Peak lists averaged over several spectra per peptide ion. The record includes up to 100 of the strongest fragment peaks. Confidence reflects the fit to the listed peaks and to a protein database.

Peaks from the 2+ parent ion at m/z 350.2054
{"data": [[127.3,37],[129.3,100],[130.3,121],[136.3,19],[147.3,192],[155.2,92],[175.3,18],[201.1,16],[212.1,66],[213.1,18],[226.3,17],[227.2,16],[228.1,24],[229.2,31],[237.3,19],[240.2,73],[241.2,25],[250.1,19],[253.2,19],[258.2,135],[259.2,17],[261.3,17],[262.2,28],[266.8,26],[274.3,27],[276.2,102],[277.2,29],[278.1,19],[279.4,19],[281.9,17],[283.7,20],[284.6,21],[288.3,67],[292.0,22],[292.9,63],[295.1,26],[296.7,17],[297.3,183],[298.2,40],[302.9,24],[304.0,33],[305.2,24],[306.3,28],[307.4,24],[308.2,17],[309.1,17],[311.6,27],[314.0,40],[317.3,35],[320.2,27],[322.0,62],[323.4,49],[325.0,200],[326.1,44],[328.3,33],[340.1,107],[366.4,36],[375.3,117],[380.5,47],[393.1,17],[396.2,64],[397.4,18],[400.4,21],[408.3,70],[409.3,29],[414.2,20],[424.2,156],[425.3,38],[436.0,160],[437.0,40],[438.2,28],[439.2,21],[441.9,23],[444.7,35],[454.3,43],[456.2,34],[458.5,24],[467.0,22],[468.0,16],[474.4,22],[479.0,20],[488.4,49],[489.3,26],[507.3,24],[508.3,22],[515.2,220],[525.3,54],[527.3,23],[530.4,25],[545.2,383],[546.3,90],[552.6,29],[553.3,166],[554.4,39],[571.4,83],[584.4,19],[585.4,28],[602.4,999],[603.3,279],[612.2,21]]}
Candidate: PGGIVEK
Probability correct: 99%
Modifications: none
Molecular formula: C31H54N8O10
Bond coverage: 6 of 6
Protein match: Large ribosomal subunit protein uL24 (rplX, P60624)
Annotation: {"y1": 147.3, "b2": 155.2, "b3": 212.1, "y2-H2O": 258.2, "y2": 276.2, "y3": 375.3, "b5": 424.2, "b5 13C": 425.3, "y4": 488.4, "y5": 545.2, "y5 13C": 546.3, "b6": 553.3, "b6 13C": 554.4, "y6": 602.4, "y6 13C": 603.3}

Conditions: The sample material stems from Escherichia coli. The fragments were produced by CID. Expect fragment mass errors of up to 0.5 m/z.